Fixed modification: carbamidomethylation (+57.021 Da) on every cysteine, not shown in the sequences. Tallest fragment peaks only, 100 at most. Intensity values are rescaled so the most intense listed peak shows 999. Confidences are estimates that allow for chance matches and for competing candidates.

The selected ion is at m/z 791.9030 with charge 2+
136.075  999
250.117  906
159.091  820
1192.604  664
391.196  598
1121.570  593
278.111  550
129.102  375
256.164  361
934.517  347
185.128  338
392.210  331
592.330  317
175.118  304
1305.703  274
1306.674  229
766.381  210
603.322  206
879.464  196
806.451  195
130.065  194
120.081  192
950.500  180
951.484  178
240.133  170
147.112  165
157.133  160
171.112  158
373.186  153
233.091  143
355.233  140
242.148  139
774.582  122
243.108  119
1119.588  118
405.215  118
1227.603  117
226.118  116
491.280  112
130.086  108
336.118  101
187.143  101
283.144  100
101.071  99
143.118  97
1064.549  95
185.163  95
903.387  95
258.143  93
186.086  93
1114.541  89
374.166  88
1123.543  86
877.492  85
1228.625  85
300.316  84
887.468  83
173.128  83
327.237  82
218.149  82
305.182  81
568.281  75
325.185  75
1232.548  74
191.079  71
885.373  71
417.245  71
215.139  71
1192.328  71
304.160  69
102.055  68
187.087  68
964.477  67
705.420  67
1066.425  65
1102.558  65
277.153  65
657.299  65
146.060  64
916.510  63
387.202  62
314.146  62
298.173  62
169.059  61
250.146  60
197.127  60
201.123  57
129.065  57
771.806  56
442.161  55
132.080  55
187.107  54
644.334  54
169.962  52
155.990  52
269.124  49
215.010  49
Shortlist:
* NYLAGNALYWLER (almost certain, 99%)
Chemical formula: C74H107N19O20
Calculated monoisotopic mass: 1581.7940 Da
Error: -1.6 ppm
Matched intensity: 52%
Bonds covered: 11 of 12
Ion assignments: 101.071 -> int AG-CO, 102.055 -> imm E, 129.065 -> int AG, 136.075 -> imm Y, 157.133 -> int LA-CO, 159.091 -> imm W, 175.118 -> y1, 185.128 -> int LA, 186.086 -> int NA, 242.148 -> int LAG, 243.108 -> int AGN, 250.117 -> a2, 277.153 -> int YL, 278.111 -> b2, 304.160 -> y2, 314.146 -> int AGNA, 373.186 -> b3-H2O, 374.166 -> b3-NH3, 391.196 -> b3, 405.215 -> int YLAG, 417.245 -> y3, 603.322 -> y4, 766.381 -> y5, 879.464 -> y6, 950.500 -> y7, 1064.549 -> y8, 1121.570 -> y9, 1192.604 -> y10, 1305.703 -> y11

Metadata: Digestion protease: trypsin. The mass spectrometer used for acquisition was Q Exactive HF-X.